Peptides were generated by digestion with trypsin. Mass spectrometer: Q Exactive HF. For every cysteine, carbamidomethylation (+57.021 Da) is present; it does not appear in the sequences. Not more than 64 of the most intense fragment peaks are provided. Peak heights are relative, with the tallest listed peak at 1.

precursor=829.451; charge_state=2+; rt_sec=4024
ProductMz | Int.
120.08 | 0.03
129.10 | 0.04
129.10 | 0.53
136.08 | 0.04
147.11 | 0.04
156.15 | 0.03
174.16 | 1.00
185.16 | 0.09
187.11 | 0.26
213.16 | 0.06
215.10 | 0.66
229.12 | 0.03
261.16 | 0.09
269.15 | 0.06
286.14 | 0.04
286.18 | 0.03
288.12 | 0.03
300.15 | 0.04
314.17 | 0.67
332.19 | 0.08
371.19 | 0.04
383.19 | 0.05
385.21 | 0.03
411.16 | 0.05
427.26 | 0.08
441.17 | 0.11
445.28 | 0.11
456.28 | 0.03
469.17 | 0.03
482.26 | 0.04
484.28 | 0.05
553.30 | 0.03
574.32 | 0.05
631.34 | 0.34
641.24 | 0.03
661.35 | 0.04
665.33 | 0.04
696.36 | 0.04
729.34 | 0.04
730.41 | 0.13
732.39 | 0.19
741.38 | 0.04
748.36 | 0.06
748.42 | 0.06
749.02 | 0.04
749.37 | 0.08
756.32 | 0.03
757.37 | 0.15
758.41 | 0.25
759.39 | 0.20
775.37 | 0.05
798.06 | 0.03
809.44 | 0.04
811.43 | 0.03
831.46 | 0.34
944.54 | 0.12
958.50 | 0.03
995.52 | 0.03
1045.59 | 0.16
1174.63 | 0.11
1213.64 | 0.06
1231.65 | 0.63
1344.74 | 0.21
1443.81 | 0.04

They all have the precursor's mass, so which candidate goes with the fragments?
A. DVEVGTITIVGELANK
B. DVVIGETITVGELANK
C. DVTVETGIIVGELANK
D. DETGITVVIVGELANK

B

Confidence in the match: 0.99
Fragment ions:
mz,ion
129.10,y1-H2O
147.11,y1
185.16,internal VI-CO
187.11,a2
213.16,internal VI
215.10,b2
261.16,y2
286.14,internal VGE
286.18,a3
288.12,internal GET
300.15,internal IGE
314.17,b3
332.19,y3
371.19,internal GELA
427.26,b4
445.28,y4
484.28,b5
574.32,y5
631.34,y6
696.36,b7-H2O
730.41,y7
809.44,b8-H2O
831.46,y8
944.54,y9
1045.59,y10
1174.63,y11
1213.64,b12
1231.65,y12
1344.74,y13
1443.81,y14